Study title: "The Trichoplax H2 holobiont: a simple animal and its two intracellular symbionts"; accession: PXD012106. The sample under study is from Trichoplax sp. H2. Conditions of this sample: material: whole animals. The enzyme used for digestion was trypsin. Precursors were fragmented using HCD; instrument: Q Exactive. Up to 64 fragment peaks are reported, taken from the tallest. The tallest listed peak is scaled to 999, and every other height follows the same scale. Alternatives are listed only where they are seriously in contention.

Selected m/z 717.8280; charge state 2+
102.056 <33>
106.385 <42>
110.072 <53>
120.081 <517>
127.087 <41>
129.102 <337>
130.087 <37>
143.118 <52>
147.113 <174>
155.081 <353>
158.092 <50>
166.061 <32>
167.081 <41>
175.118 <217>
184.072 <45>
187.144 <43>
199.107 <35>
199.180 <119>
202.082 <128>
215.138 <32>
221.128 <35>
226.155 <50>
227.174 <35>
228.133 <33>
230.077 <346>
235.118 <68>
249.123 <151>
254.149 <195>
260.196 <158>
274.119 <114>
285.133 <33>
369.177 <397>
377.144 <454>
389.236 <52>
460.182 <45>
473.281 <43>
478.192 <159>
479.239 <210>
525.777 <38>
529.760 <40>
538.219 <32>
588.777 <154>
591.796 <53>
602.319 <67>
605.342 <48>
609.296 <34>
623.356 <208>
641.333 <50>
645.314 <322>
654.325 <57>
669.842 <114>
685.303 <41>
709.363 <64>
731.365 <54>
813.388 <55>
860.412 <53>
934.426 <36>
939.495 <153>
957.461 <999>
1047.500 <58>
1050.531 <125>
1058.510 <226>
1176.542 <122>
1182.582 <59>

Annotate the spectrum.
102.06 = immonium E, 120.08 = immonium F, 158.09 = y1-NH3, 175.12 = y1, 199.11 = TP internal, 202.08 = a2, 221.13 = FT-CO internal, 228.13 = QV internal, 230.08 = b2, 249.12 = FT internal, 377.14 = b3, 460.18 = b4-H2O, 473.28 = y4, 478.19 = b4, 479.24 = y8(2+), 529.76 = y9(2+), 602.32 = y5, 731.37 = y6, 860.41 = y7, 957.46 = y8, 1058.51 = y9

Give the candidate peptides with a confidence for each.
NDFTPEEEAQVR, confident, 99%

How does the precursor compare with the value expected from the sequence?
Computed m/z 717.8284, giving -0.6 ppm error.

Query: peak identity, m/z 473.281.
m/z 473.281 is assigned as y4, that is, the last 4 residues (AQVR), charge 1+.

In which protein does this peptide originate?
Skp1-related protein (TRIADDRAFT_63284, B3RW23, Trichoplax adhaerens), residues 149 to 160; the same sequence is also encoded elsewhere (other genes: 1).

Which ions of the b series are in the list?
b2, b3 and b4.